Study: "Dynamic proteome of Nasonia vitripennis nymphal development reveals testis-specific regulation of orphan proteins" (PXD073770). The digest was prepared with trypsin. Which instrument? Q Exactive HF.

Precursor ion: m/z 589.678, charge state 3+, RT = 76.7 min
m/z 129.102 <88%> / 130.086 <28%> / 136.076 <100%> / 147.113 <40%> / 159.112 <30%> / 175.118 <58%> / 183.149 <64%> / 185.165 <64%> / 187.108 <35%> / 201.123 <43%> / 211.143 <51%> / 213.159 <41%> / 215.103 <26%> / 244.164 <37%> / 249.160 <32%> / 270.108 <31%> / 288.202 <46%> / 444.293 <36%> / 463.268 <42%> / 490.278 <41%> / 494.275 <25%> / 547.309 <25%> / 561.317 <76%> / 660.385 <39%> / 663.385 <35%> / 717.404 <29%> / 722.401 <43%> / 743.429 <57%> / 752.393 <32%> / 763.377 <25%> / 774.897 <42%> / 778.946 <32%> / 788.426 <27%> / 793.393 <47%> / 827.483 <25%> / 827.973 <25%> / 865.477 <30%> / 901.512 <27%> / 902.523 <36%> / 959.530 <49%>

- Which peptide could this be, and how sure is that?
  - LPIINEKGELVALMAR: 99%

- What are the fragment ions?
  175.12 → y1
490.28 → y4
561.32 → y5
660.39 → y6
902.52 → y8
959.53 → y9
722.40 → y13 2+
778.95 → y14 2+
827.48 → y15 2+
211.14 → b2
183.15 → a2